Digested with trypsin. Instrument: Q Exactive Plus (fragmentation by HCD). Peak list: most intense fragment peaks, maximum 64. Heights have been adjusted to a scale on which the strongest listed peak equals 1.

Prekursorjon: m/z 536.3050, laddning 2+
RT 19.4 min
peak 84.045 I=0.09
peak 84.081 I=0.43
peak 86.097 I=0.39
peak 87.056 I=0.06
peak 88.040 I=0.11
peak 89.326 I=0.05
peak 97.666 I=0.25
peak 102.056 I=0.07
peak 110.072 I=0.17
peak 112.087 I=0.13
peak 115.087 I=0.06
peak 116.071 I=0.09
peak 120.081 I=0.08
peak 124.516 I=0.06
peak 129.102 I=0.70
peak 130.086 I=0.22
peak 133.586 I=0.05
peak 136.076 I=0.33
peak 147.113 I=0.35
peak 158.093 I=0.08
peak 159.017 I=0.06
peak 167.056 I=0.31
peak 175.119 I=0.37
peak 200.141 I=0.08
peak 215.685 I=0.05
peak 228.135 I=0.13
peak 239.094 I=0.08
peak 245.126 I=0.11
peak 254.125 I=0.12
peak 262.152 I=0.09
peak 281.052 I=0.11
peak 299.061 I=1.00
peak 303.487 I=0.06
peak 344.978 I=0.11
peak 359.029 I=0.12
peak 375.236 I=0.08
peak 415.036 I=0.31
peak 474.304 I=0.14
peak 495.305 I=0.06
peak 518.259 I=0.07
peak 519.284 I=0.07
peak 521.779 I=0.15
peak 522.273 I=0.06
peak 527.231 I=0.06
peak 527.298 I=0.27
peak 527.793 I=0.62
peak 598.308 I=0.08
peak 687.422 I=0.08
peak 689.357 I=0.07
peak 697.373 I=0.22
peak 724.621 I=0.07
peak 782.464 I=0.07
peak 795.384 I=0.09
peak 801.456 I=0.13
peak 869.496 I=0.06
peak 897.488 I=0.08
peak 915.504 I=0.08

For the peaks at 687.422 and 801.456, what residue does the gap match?
With a residue mass of 114.043, asparagine (N) matches the gap of 114.034.

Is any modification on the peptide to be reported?
No.

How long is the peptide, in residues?
A total of 9 residues.

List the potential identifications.
NRNNVVLSR (confident)

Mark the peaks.
175.119: y1; 262.152: y2; 375.236: y3; 474.304: y4; 687.422: y6; 801.456: y7; 598.308: b5; 697.373: b6; 897.488: b8; 158.093: y1-17; 245.126: y2-17; 254.125: b2-17; 87.056: a1; 869.496: a8; 527.298: precursor-18^2+; 527.793: precursor-17^2+; 86.097: L/I immonium; 112.087: R-17 immonium